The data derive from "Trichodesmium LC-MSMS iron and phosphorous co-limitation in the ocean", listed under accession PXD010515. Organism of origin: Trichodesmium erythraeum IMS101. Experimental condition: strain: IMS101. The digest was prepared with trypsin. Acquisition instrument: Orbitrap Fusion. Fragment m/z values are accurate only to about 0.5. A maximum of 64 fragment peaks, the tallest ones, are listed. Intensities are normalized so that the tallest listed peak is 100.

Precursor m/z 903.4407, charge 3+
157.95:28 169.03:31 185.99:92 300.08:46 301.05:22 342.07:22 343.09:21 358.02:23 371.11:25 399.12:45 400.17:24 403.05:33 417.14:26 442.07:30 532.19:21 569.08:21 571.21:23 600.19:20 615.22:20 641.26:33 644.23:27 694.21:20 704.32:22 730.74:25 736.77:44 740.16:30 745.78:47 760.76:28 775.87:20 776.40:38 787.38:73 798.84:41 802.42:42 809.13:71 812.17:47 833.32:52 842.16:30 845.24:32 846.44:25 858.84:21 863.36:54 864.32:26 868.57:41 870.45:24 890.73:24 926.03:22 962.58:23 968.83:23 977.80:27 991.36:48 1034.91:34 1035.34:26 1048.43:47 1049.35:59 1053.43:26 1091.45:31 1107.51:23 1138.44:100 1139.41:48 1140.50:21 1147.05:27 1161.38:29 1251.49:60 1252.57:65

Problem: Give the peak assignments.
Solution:
- y9, 1138.44
- b2, 185.99
- y10, 1251.49
- y7, 863.36
- y9 M+1, 1139.41
- y8, 991.36
- b3, 300.08
- b4, 399.12
- y14(2+), 798.84
- y6, 776.40
- y18(2+), 1034.91
- b6, 641.26
- y19(2+), 1091.45
- b2-NH3, 169.03
- a2, 157.95
- y17(2+), 977.80
- y7 M+1, 864.32
- y3, 417.14
- a4, 371.11
- y17-H2O(2+), 968.83
- y15(3+), 571.21

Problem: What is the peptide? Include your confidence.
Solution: NANVEILDEDGSTVLFQSTEENRK
P(correct): 99%

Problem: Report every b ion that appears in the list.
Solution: b2, b3, b4 and b6.

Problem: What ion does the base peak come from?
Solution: m/z 1138.44 is identified as y9, representing the last 9 residues (FQSTEENRK), charge 1+.

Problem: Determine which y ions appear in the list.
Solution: y3, y6, y7, y8, y9, y10, y14, y15, y17, y18 and y19.

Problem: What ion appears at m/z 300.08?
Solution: You are looking at b3 at m/z 300.08, which corresponds to the first 3 residues (NAN), charge 1+.